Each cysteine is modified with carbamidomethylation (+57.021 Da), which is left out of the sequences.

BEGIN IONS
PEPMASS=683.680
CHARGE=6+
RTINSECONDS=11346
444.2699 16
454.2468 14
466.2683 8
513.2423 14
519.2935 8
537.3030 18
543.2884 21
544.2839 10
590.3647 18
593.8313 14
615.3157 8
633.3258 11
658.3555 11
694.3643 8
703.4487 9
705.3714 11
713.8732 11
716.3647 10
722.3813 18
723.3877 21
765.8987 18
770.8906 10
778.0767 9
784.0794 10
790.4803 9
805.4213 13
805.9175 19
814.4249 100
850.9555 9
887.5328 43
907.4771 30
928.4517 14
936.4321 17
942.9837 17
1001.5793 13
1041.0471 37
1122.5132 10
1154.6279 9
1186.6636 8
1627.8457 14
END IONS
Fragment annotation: 444.2699 (y8++); 454.2468 (internal-PVAW); 466.2683 (internal-PATPV); 537.3030 (internal-PATPVA); 543.2884 (y15+++); 544.2839 (b5-H2O); 590.3647 (y5); 593.8313 (y11++); 615.3157 (b6-H2O); 633.3258 (b6); 658.3555 (y12++); 694.3643 (y19+++); 703.4487 (y6); 713.8732 (y13-NH3++); 716.3647 (b7-H2O); 722.3813 (y13++); 765.8987 (y14++); 784.0794 (y22+++); 790.4803 (y7); 805.4213 (y15-H2O++); 805.9175 (y15-NH3++); 814.4249 (y15++); 887.5328 (y8); 936.4321 (b9); 942.9837 (y17++); 1001.5793 (y9); 1041.0471 (y19++); 1122.5132 (b10); 1186.6636 (y11); 1627.8457 (y15)
Best candidate: LFATEATSDWLNANNVPATPVAWPSQEGQNPSLSSIRK
Estimated confidence: 90%
Mods: none
Chemical formula: C181H278N50O59
Monoisotopic mass: 4096.0290 Da
Bonds covered: 16 of 37
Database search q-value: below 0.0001
Protein match: Carbamoyl-phosphate synthase [ammonia], mitochondrial (Cps1, Q8C196)
Species: Mus musculus
Precursor neutral mass: 4096.036 Da
Order not fixed by the main ion series: L1-A6, T7-D9, L11-V16, P17-T19, P20-V21, A22-W23, G28-Q29, S34-K38

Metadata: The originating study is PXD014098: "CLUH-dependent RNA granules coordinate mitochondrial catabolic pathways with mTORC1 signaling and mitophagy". The specimen is from Mus musculus. Recorded for this sample: material: primary hepatocytes; genotype: liver-specific Cluh knockout. Proteins were subjected to digestion with trypsin. How were the spectra acquired? On Q Exactive, using HCD.